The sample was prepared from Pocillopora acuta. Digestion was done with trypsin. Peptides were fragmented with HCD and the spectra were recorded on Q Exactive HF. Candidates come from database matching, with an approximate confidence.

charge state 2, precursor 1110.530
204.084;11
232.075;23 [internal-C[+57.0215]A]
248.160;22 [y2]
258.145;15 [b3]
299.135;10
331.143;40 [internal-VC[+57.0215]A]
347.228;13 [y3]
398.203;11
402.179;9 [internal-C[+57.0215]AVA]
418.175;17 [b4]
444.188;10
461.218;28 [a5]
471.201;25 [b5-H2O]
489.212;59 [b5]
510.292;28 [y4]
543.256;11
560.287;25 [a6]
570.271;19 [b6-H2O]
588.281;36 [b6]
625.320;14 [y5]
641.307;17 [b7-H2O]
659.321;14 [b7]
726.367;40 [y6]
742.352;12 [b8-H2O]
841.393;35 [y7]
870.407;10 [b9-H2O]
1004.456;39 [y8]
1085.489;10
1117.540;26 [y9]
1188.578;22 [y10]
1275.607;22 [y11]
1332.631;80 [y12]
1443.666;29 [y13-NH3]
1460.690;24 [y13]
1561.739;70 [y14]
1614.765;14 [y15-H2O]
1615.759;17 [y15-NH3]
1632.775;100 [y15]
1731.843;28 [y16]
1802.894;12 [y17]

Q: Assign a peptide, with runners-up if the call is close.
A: TGVC[+57.0215]AVATQGSALYDTDYVTK [very strong, 99%]

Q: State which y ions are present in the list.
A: y2, y3, y4, y5, y6, y7, y8, y9, y10, y11, y12, y13, y14, y15, y16 and y17.

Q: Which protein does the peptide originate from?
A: F5/8 type C domain-containing protein (pdam_00001591, A0A3M6U591, Pocillopora damicornis), residues 175 to 195; number of other genes with the same peptide: 1.